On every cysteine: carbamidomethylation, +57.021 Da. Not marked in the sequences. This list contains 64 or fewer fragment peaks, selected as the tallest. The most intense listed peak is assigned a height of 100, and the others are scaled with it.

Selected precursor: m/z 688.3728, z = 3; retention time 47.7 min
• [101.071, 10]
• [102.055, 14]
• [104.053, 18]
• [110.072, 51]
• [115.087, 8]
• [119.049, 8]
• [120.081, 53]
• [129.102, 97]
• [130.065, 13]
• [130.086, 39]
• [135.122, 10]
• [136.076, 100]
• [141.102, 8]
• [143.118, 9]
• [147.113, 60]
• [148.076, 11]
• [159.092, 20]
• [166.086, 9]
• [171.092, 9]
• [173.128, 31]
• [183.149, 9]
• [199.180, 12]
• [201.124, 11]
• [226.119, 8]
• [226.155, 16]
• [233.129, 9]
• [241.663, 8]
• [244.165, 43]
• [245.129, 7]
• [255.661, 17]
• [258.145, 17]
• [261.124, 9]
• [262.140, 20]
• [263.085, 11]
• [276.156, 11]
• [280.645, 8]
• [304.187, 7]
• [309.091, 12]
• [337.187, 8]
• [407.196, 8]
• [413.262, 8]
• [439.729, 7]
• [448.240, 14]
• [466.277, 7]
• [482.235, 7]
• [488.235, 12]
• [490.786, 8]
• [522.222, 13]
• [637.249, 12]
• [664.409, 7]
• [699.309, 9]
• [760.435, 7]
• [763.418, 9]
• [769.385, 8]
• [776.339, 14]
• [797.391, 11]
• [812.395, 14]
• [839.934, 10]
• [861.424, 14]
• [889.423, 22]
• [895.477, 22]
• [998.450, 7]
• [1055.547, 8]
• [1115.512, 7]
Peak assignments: 147.113 y1 +K | 244.165 y2 +P | 664.409 y6 | 1055.547 y9 +EDF | 413.262 b4 | 255.661 b5++ +P | 304.187 b6++ +P | 895.477 b9 +SSN | 448.240 b9++ | 797.391 b15++ | 129.102 y1-H2O | 130.086 y1-NH3 | 226.155 y2-H2O | 763.418 b8-H2O | 439.729 b9-NH3++ | 226.119 int. GAP | 102.055 imm E | 110.072 imm H | 120.081 imm F
Possible peptides:
- KRGAPPSSNIEDFHGLLPK | 99%
Mass error: +0.3 ppm
Bond coverage: 9 of 18
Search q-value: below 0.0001
Neutral mass: 2062.097 Da

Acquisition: Sample source (organism): Mus musculus. Sample conditions: fraction: SAX fraction pH 3. The proteins had been digested by trypsin. Frag. method: HCD.